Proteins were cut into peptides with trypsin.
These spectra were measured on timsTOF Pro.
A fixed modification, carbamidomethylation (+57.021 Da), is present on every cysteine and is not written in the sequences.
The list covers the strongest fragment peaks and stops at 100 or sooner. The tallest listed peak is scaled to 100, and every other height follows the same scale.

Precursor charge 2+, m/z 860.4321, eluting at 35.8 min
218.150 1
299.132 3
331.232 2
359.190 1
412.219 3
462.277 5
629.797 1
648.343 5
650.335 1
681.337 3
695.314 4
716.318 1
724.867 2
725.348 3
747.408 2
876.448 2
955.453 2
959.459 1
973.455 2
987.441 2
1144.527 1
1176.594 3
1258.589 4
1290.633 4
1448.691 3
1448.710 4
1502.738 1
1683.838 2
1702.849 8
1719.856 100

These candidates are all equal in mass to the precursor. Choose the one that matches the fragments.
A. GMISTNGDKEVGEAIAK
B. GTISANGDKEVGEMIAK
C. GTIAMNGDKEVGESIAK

GTISANGDKEVGEMIAK, listed as B.

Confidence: 99%
Peaks accounted for: {"y2": 218.150, "y3": 331.232, "b4": 359.190, "b5-18": 412.219, "y4": 462.277, "b13(2+)": 629.797, "y6": 648.343, "y13(2+)": 681.337, "b14(2+)": 695.314, "b8": 716.318, "y14(2+)": 724.867, "y7": 747.408, "y8": 876.448, "b10-18": 955.453, "b10": 973.455, "y11": 1176.594, "b13": 1258.589, "y12": 1290.633, "y14": 1448.710, "b15": 1502.738, "precursor": 1719.856}